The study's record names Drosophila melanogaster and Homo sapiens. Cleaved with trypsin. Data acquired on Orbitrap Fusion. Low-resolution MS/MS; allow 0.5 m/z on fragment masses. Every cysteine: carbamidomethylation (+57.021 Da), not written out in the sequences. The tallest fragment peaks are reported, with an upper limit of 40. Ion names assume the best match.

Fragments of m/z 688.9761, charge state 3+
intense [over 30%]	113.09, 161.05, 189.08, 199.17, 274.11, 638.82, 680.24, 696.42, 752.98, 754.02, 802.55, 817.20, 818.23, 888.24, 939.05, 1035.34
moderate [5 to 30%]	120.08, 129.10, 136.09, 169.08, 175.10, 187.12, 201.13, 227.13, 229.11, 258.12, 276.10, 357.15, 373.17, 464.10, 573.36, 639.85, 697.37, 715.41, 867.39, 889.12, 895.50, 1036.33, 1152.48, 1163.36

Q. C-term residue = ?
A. Arginine (R)

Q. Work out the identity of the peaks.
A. 175.10 y1 +R, 464.10 y3 +CE, 680.24 y5 +TD, 817.20 y6 +H, 888.24 y7 +A, 1035.34 y8 +F, 1163.36 y9 +Q, 638.82 y10^2 +L, 696.42 y11^2 +D, 752.98 y12^2 +L, 802.55 y13^2 +V, 867.39 y14^2 +E, 895.50 y15^2 +G, 939.05 y16^2 +S, 189.08 b2 +GM, 276.10 b3 +S, 573.36 y9-H2O^2, 161.05 a2, 120.08 imm(F), 818.23 y6 M+1, 889.12 y7 M+1, 1036.33 y8 M+1

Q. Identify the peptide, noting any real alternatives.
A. GMSGEVLDLQFAHTDCER, confident

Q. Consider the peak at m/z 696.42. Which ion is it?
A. At m/z 696.42 the ion is y11^2, which denotes the last 11 residues (DLQFAHTDCER), charge 2+.

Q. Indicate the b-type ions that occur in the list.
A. b2 and b3.

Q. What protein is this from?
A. Enhancer of mRNA-decapping protein 4 homolog (Ge-1, Q9VKK1, Drosophila melanogaster), residues 185 to 202.